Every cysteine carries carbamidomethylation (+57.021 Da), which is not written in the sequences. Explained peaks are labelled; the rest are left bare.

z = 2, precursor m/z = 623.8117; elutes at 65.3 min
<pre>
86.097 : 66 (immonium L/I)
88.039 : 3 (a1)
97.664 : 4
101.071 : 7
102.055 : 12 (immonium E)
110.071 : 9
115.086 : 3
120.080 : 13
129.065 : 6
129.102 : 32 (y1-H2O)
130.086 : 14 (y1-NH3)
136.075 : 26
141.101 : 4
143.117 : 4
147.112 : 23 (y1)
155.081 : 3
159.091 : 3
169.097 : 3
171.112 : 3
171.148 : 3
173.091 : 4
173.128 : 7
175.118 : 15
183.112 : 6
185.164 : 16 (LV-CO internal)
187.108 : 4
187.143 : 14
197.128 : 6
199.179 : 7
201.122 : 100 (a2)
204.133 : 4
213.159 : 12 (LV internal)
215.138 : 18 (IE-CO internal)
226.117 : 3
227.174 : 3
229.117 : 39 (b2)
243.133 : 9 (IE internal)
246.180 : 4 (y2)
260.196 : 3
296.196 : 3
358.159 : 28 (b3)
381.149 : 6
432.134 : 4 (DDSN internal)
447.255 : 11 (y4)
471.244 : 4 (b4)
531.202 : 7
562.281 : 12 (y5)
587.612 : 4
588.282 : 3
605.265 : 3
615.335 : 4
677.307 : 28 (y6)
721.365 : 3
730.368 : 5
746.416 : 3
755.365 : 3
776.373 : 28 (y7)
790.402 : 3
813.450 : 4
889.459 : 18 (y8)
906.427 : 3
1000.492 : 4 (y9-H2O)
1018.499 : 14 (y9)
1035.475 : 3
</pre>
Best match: DIELVDDSNVK [secure]
Mods: none
Chemical formula: C52H87N13O22
Theoretical neutral mass: 1245.6089 Da
Share of listed intensity explained: 69%
Backbone bonds with an ion: 8 of 10
Measured neutral mass: 1245.609 Da
Residues whose order the peaks leave open: D1-I2, S8-N9

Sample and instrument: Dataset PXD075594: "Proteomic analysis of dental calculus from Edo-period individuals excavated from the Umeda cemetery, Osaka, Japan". The sample: organism: Homo sapiens; material: dental calculus (archaeological). Protein digestion was performed with trypsin. Peptides were fragmented with HCD and the spectra were recorded on Q Exactive Plus.